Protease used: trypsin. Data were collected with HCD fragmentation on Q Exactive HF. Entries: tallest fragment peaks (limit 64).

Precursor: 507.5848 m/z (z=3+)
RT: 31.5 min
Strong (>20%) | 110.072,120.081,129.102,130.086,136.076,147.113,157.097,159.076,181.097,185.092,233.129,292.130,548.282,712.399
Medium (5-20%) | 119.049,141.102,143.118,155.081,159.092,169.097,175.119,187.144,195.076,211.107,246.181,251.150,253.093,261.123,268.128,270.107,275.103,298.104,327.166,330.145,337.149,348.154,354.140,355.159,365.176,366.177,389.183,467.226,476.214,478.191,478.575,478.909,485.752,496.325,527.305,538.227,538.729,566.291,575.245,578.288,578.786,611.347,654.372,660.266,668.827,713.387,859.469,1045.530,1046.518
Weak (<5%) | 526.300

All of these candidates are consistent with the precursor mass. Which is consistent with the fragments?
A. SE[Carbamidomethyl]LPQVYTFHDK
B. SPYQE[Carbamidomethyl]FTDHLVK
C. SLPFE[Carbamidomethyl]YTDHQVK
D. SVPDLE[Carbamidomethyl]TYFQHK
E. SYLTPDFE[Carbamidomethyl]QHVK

B: SPYQE[Carbamidomethyl]FTDHLVK.

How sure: very likely, 90%
Peak labels:
- 136.076: imm. Y
- 120.081: imm. F
- 157.097: a2+
- 110.072: imm. H
- 129.102: y1-H2O+
- 147.113: y1+
- 130.086: y1-NH3+
- 233.129: internal-PY-CO
- 185.092: b2+
- 292.130: internal-YQ
- 712.399: y6+
- 246.181: y2+
- 496.325: y4+
- 251.150: internal-HL
- 859.469: y7+
- 578.786: y9-NH3++
- 389.183: internal-PYQ
- 261.123: internal-PY
- 366.177: internal-DHL
- 1045.530: y8+
- 611.347: y5+
- 354.140: internal-TDH
- 467.226: internal-TDHL
- 575.245: internal-PYQE[Carbamidomethyl]
- 478.909: y11+++ M+1
- 253.093: internal-DH
- 478.575: y11+++
- 668.827: y10++
- 578.288: y9-H2O++
- 478.191: internal-YQE[Carbamidomethyl]
- 476.214: b4+
- 330.145: b3-H2O+
- 348.154: b3+